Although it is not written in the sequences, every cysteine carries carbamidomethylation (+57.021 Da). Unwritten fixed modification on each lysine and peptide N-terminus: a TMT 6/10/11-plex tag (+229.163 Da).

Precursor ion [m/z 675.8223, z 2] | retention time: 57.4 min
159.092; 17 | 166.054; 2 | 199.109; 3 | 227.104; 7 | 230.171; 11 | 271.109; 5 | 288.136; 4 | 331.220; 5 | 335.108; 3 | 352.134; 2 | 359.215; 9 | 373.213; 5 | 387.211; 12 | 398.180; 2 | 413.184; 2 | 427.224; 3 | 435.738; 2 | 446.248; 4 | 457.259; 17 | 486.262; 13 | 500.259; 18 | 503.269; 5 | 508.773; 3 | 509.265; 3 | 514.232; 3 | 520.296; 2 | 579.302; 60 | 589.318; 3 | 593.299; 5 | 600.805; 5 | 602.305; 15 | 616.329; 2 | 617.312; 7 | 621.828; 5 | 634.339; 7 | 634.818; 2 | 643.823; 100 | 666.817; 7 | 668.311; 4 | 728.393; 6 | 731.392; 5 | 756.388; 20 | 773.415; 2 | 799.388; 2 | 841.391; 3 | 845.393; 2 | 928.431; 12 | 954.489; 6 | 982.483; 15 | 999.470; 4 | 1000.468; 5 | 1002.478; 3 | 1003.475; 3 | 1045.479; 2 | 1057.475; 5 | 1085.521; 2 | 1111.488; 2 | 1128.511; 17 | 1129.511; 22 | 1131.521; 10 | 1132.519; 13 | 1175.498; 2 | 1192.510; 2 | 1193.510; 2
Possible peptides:
- ESGNRPEWM(ox) 0.95
Mods: oxidation on M9
Molecular formula: C54[13C]4H88N15[15N]O19S
Monoisotopic mass: 1349.6237 Da
Mass error: +4.7 ppm
Explained intensity: 49%
Bonds covered: 8 of 8
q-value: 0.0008
Specificity: one end was not made by the enzyme
Fragment assignments: 159.092: immonium W | 166.054: y1 | 230.171: tag ion | 288.136: y2-CH4SO | 331.220: a1 | 352.134: y2 | 359.215: b1 | 387.211: b5^2 | 413.184: int(PEW) | 427.224: b6-NH3^2 | 435.738: b6^2 | 446.248: b2 | 500.259: b7^2 | 503.269: b3 | 514.232: y4-CH4SO | 589.318: a4 | 593.299: b8^2 | 617.312: b4 | 643.823: p-CH4SO^2 | 666.817: p-H2O^2 | 756.388: b5-NH3 | 773.415: b5 | 928.431: y8-CH4SO | 982.483: b7-NH3

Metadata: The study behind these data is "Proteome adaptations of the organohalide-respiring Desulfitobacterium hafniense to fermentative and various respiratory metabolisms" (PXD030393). Sample origin: Desulfitobacterium hafniense DCB-2. Experimental condition: strain: DCB-2; material: cells; extract: OFF-Gel peptide fraction; fraction: 02. enzyme=trypsin. The spectra come from Orbitrap Fusion Lumos, and fragmentation was by HCD.